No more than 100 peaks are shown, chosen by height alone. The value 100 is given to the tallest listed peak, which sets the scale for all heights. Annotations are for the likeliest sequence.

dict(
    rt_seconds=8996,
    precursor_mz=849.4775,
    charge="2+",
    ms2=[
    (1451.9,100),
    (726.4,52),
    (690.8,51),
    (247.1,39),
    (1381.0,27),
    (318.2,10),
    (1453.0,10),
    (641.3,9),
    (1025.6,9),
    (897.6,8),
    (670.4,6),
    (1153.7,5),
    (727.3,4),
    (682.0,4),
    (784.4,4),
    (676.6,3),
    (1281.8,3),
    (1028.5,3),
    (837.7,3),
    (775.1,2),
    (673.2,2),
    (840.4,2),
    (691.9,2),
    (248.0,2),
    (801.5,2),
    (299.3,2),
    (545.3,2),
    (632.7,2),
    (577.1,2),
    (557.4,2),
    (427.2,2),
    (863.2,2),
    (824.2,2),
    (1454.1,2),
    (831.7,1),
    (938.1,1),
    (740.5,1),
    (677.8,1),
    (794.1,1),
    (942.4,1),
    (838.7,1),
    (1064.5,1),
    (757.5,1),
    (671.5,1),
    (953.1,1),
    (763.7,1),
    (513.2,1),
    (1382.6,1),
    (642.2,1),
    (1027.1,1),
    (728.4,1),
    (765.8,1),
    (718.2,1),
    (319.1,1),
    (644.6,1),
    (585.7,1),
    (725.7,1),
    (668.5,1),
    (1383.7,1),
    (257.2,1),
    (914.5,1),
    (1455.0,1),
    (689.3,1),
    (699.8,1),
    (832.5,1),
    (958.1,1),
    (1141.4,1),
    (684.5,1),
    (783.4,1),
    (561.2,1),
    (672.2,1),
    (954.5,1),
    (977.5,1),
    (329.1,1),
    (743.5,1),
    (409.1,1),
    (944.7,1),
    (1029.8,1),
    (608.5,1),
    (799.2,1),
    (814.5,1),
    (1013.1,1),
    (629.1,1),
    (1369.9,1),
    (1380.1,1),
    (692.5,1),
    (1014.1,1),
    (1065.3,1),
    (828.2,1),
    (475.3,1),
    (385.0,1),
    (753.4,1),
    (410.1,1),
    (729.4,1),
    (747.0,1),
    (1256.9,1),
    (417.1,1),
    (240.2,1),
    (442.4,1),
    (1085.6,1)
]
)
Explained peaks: 247.1 y2; 318.2 y3; 670.4 b4; 671.5 b4 iso1; 673.2 y6; 840.4 parent-18^2; 897.6 b6; 1025.6 b7; 1028.5 y9; 1153.7 b8; 1281.8 b9; 1381.0 b10; 1451.9 b11; 1453.0 b11 iso1
Putative peptide: [TMT6plex]-VLDINLQQQVAPM (confidence 99%)
Formula: C72[13C]4H129N18[15N]O22S
Precursor mass error: +1.2 ppm
Explained intensity: 51%
Cleavages seen: 7 of 12
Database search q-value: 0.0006
Protein match: inositol-3-phosphate synthase (PAPYR_1227, A0ABQ8USF5)
Protein positions: 152-164
Organism: Paratrimastix pyriformis
Neutral mass: 1696.940 Da
Stretches of unproven order: V1-I4, N5-L6, P12-M13

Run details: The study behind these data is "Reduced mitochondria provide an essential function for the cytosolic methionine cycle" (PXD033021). Species: Paratrimastix pyriformis. Recorded for this sample: material: cells; tmt channels: differential centrifugation subcellular fractions (LOPIT). Protease: trypsin. Fragment spectra were generated by CID and measured on Orbitrap Fusion. Expect fragment mass errors of up to 0.5 m/z.